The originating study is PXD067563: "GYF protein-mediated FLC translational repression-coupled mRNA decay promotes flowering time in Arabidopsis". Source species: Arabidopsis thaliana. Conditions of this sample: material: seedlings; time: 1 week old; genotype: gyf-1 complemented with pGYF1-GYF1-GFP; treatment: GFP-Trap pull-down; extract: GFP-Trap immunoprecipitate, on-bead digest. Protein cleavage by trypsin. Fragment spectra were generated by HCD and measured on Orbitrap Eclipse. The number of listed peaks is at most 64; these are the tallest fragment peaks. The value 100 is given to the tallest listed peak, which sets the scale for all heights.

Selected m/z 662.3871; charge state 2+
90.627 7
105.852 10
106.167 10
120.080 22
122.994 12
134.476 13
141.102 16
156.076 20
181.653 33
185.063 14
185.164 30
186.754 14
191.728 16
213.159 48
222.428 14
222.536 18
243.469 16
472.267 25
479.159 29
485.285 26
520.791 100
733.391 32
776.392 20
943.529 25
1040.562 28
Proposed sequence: LVAPPLYVLTTH
Confidence: probable
Runners-up: nothing close
PTMs: none
Formula: C64H102N14O16
Calculated mass: 1322.7598 Da
Error: -0.1 ppm
Explained intensity: 51%
Measured neutral mass: 1322.760 Da
Specificity: one end was not made by the enzyme
Residues the ladder does not order: L1-V2, P5-L6, Y7-T11
Peak labels:
m/z 156.08: y1
m/z 185.16: a2
m/z 213.16: b2
m/z 472.27: y8^2+
m/z 520.79: y9^2+
m/z 733.39: y6
m/z 943.53: y8
m/z 1040.56: y9